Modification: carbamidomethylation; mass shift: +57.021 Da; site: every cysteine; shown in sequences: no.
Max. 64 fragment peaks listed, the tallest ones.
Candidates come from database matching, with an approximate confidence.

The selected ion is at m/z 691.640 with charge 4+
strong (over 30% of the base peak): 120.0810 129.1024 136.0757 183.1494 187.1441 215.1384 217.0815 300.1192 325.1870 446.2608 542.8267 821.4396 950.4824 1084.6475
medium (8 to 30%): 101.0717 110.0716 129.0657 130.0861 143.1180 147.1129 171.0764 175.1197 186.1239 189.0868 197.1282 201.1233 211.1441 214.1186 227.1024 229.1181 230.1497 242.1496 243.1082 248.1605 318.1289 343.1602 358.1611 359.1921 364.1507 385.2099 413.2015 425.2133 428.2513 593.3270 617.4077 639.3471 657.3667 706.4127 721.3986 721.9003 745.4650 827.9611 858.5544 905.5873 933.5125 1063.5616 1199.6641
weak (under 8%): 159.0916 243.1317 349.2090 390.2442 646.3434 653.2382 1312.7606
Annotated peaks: 187.14 a2+ | 542.83 y9++ | 1084.65 y9+ | 215.14 b2+ | 325.19 int(PLN) | 175.12 y1+ | 101.07 immonium Q | 1199.66 y10+ | 617.41 y5+ | 639.35 b6-H2O+ | 745.47 y6+ | 827.96 y14++ | 343.16 int(NVE) | 721.90 y12++ M+1 | 721.40 y12++ | 197.13 b2-H2O+ | 657.37 b6+ | 858.55 y7+ | 358.16 int(EID) | 1312.76 y11+ | 390.24 y3+
Sequences that fit:
* TINQSLLQPLNVEIDPEIQKVKSR isolated at M+1 (prob. 0.85)
Chemical formula: C121H208N34O39; Theoretical neutral mass: 2761.5338 Da; Intensity explained: 35%; Backbone bonds with an ion: 12 of 23; Protein's organism: Homo sapiens; Precursor neutral mass: 2762.531 Da (M+1 peak); Order not shown by the fragments: T1-I2, N3-L6, L7-L10, N11-V12, P16-E17, K20-V21, K22-S23

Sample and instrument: Sample from Homo sapiens. Fragmentation was done with HCD.